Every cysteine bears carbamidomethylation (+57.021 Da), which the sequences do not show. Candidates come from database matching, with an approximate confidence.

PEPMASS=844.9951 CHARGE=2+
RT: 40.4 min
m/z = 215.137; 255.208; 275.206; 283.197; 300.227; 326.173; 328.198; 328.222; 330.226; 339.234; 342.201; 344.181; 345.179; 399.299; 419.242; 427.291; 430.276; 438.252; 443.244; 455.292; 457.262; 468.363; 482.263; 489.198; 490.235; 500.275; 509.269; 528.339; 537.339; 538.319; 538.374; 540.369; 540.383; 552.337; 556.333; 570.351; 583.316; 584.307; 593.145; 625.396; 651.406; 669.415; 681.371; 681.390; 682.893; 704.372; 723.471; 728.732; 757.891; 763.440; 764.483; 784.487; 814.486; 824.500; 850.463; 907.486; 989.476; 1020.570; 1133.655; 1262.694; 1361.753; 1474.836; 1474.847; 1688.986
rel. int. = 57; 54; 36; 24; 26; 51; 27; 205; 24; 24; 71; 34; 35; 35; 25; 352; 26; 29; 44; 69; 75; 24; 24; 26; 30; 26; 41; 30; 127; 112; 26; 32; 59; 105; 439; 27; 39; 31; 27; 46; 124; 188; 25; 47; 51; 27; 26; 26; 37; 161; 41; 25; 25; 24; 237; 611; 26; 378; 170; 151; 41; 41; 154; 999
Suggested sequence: TLLVEIIGSPEVYKK, 99%
Modifications: none
Error: -0.2 ppm
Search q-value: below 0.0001
From protein: Ferritin-like superfamily protein (CCNA_03593, A0A0H3CDI1)
Location: 169-183
Measured neutral mass: 1687.976 Da
Order not shown by the fragments: T1-L2, P10-E11, V12-Y13
Marked peaks: 275.206 = y2, 537.339 = y4, 763.440 = y6, 850.463 = y7, 907.486 = y8, 1020.570 = y9, 1133.655 = y10, 1262.694 = y11, 1361.753 = y12, 681.390 = y12++, 1474.847 = y13, 215.137 = b2, 328.222 = b3, 427.291 = b4, 556.333 = b5, 669.415 = b6, 538.319 = b5-H2O, 651.406 = b6-H2O, 764.483 = b7-H2O, 300.227 = a3, 399.299 = a4, 528.339 = a5, 1688.986 = prec, 326.173 = int(PEV), 342.201 = int(LVE)

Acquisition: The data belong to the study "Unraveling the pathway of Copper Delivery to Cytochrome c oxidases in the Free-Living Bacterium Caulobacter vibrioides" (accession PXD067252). Sample source (organism): Caulobacter vibrioides NA1000. Experimental condition: strain: NA1000; material: whole cells. Proteins were subjected to digestion with trypsin. Data were collected on timsTOF Pro.